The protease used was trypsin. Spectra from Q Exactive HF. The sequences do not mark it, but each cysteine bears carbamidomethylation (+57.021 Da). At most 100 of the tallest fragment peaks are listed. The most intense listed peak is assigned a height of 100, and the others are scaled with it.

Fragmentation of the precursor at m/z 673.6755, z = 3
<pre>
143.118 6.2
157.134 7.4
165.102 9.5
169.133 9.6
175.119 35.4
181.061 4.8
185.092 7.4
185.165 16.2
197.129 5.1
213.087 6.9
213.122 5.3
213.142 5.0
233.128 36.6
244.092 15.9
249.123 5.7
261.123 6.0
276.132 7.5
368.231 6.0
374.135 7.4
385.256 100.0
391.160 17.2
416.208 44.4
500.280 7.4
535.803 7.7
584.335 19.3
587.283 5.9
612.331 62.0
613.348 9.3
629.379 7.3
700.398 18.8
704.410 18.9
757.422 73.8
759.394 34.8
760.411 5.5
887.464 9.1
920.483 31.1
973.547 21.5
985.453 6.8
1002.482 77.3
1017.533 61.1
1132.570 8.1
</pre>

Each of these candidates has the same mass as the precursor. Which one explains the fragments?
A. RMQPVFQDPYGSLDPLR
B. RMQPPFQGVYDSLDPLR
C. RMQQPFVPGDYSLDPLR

A, sequence RMQPVFQDPYGSLDPLR.

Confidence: 99%
Fragment assignments: 385.256 (y3), 1002.482 (b8), 757.422 (y7), 612.331 (b5), 1017.533 (y9), 416.208 (b3), 233.128 (internal PY-28), 175.119 (y1), 759.394 (b6), 920.483 (y8), 584.335 (a5), 700.398 (y6), 391.160 (internal FQD), 244.092 (internal QD), 169.133 (internal PV-28), 887.464 (b7), 1132.570 (y10), 276.132 (internal FQ), 500.280 (y4), 185.092 (internal DP-28), 213.087 (internal DP), 985.453 (b8-17), 261.123 (internal PY), 368.231 (y3-17), 587.283 (internal PVFQD), 197.129 (internal PV)